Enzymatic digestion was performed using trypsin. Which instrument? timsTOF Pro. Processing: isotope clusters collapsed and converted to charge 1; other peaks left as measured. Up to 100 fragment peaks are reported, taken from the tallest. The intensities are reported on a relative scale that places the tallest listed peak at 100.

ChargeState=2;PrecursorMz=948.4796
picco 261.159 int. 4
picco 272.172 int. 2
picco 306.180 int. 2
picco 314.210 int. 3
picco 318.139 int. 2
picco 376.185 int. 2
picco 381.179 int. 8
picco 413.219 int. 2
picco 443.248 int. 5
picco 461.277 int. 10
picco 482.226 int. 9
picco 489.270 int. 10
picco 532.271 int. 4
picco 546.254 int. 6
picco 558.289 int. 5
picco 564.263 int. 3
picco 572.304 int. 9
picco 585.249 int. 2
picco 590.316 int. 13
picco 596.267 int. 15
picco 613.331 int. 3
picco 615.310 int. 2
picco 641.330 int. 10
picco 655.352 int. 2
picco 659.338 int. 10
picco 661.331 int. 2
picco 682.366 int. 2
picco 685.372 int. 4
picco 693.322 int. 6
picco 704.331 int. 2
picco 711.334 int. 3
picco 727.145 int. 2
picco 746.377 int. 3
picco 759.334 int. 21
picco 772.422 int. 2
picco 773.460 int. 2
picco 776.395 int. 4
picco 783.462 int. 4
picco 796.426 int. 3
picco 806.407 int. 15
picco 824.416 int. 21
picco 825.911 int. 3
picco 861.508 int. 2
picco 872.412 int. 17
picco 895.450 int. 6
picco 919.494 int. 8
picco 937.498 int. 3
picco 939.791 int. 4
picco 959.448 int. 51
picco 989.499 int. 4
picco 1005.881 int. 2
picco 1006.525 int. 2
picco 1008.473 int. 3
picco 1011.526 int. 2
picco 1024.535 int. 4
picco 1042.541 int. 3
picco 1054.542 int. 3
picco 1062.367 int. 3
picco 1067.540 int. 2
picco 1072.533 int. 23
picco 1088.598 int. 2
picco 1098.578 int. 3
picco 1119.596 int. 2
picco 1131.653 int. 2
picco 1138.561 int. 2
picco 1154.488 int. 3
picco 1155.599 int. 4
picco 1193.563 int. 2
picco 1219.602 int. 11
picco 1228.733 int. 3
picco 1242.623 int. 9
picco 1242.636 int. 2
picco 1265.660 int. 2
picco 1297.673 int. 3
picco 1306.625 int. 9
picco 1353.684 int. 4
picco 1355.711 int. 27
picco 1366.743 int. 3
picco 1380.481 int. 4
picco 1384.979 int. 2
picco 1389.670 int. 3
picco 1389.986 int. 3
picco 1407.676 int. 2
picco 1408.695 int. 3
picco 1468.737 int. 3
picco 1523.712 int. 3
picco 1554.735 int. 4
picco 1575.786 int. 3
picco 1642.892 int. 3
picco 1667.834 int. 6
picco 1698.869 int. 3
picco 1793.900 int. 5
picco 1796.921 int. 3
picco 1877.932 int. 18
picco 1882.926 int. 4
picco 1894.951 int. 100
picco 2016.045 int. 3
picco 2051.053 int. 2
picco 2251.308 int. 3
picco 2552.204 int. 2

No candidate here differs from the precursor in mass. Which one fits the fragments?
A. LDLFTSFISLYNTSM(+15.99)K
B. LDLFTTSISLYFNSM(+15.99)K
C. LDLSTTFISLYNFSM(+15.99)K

Choice A (LDLFTSFISLYNTSM(+15.99)K). In terms of matched b and y ions, the counts are 18 for A, 8 for B and 3 for C.

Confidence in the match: high
What each peak is: 261.159: int. LF, 314.210: a3, 376.185: int. DLF, 381.179: y3, 461.277: a4, 482.226: y4, 489.270: b4, 532.271: y5-CH4SO, 572.304: b5-H2O, 590.316: b5, 596.267: y5, 659.338: b6-H2O, 704.331: y12^2+, 759.334: y6, 796.426: a7, 806.407: b7-H2O, 824.416: b7, 825.911: y14-NH3^2+, 872.412: y7, 895.450: y8-CH4SO, 919.494: b8-H2O, 937.498: b8, 959.448: y8, 1006.525: b9-H2O, 1024.535: b9, 1072.533: y9, 1119.596: b10-H2O, 1155.599: y10-CH4SO, 1219.602: y10, 1242.636: y11-CH4SO, 1306.625: y11, 1389.670: y12-H2O, 1407.676: y12, 1554.735: y13, 1667.834: y14